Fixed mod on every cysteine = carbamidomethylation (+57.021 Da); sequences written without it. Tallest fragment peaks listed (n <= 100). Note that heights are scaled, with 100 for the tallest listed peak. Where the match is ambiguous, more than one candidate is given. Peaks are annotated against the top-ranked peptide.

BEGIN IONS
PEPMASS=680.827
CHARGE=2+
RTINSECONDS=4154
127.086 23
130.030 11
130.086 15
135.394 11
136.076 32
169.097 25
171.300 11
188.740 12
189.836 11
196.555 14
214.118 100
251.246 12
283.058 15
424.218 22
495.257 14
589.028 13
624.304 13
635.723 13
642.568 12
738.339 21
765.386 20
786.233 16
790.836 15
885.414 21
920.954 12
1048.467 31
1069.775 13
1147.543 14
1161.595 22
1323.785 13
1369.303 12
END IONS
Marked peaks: 424.22 (y4) | 495.26 (y5 +A) | 624.30 (y6 +E) | 738.34 (y7 +N) | 885.41 (y8 +F) | 1048.47 (y9 +Y) | 1147.54 (y10 +V) | 214.12 (b2 +VN) | 130.09 (y1-17) | 136.08 (immonium Y)
Peptide candidates: {"VNVYFNEAYGGK": "90%"}
Molecular formula: C63H89N15O19
Share of listed intensity explained: 48%
Bonds covered: 7 of 11
Order not shown by the fragments: V1-N2, Y9-K12

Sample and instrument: The biological source of the sample is Sparus aurata. The proteins underwent trypsin digestion. The measurements were made on Q Exactive.